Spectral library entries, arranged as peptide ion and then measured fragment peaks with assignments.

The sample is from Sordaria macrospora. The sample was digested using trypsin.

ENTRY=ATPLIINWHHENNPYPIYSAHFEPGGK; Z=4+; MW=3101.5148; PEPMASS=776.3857
215.1333   2;
227.1757   1 "int. LI";
233.1283   4;
243.1335   1;
244.1646   2;
252.1330   2 "b3-H2O";
270.1442   2 "b3";
324.2276   9 "int. PLI";
358.2085   21 "y4";
383.2288   3 "b4";
429.2125   3;
469.2431   2 "y5-H2O";
487.2514   3 "y5";
515.2151   2;
634.3176   7 "y6";
653.2837   1;
669.3342   3 "int. PIYSAH";
676.3356   2;
702.3436   1;
733.6124   2;
735.3085   2;
758.3613   2;
771.3783   11 "y7";
801.4055   1;
815.4036   2;
816.3969   2;
818.3373   2;
842.4178   4 "y8";
843.4089   1;
907.7664   2;
929.4489   15 "y9";
932.3749   1;
935.5201   1;
936.5325   10;
945.4463   15;
961.5045   1;
1029.4435   3;
1045.4543   9;
1092.5126   21 "y10";
1142.5012   6;
1158.5272   10;
1174.5505   1;
1192.4685   2;
1205.5758   7;
1239.0752   1;
1254.6145   1;
1255.6124   7;
1277.5688   4;
1284.6193   4;
1302.6477   100 "y12";
1304.6377   4;
1305.5530   3;
1368.6572   36;
1390.6571   4;
1418.6382   6;
1465.7002   2 "y13";
1465.7344   9 "y25^2";
1503.7405   3;
1522.7487   1 "b13-H2O";
1562.7429   2;
1562.7629   3 "y14";
1600.8002   7;
1628.7815   12;
1837.9307   3
END
Match confidence: high, 99%